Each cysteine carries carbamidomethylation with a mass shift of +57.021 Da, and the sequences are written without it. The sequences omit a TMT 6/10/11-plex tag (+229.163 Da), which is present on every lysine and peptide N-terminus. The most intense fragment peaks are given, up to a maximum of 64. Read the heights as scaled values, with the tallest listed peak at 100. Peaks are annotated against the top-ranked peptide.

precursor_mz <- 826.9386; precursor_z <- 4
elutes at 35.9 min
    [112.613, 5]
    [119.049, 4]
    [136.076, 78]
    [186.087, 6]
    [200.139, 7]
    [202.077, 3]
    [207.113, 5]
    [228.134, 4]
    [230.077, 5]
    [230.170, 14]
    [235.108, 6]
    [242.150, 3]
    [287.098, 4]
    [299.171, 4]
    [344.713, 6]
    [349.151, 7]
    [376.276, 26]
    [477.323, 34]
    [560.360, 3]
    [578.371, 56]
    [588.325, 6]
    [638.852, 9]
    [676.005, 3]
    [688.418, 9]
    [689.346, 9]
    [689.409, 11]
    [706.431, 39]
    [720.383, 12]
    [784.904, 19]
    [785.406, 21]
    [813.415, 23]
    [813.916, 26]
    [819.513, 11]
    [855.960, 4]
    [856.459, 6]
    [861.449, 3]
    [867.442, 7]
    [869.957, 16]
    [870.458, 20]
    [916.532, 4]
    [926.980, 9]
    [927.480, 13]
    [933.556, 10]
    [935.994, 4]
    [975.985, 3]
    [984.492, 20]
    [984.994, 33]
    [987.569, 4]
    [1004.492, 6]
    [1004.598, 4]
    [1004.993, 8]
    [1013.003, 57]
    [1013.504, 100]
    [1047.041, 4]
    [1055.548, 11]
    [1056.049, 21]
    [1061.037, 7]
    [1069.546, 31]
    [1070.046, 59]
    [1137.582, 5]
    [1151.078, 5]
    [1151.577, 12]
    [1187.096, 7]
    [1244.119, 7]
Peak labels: {"b14++ M+1": 1013.504, "Y immonium": 136.076, "b15++ M+1": 1070.046, "b14++": 1013.003, "y3": 578.371, "y4": 706.431, "y2": 477.323, "b13++ M+1": 984.994, "b15++": 1069.546, "y1": 376.276, "b10++ M+1": 813.916, "b10++": 813.415, "b9++ M+1": 785.406, "b11++ M+1": 870.458, "b13++": 984.492, "b9++": 784.904, "b11++": 869.957, "cleaved tag": 230.170, "b12++ M+1": 927.480, "b16++ M+1": 1151.577, "b8++": 720.383, "y4-NH3": 689.409, "y5": 819.513, "y6": 933.556, "b12++": 926.980, "b4": 689.346, "b7++": 638.852, "y4-H2O": 688.418, "b14-NH3++ M+1": 1004.993, "internal LN-CO": 200.139, "b15-NH3++": 1061.037, "internal YAN": 349.151, "b6++": 588.325, "y4-H2O++": 344.713, "b14-NH3++": 1004.492, "internal YA": 235.108, "internal AN": 186.087, "internal YA-CO": 207.113, "b16++": 1151.078, "internal ND": 230.077, "y7": 1004.598, "y6-NH3": 916.532, "internal NDG": 287.098, "internal LN": 228.134, "internal ANL": 299.171, "y7-NH3": 987.569, "b11-NH3++": 861.449, "y3-H2O": 560.360, "internal LQ": 242.150, "b13-NH3++": 975.985}
Proposed sequence: MNVDKETYEGLNDGLYANLQTTK (firm)
Mods: only the fixed ones
Elemental formula: C136[13C]12H237N32[15N]3O47S
Error: -0.4 ppm
Explained intensity: 91%
Backbone bonds with an ion: 18 of 22
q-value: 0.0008
Residues whose order the peaks leave open: M1-D4, K5-E6

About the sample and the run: Taxon: Chryseobacterium sp. P567. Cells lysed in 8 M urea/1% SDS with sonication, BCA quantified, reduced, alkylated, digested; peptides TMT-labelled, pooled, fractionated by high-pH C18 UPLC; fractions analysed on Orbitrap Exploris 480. Sample details: strain: WX1; material: cells; time: 24 h; medium: doxycycline degradation medium. Enzyme used for proteolysis: trypsin. Measured on Orbitrap Exploris 480 (HCD).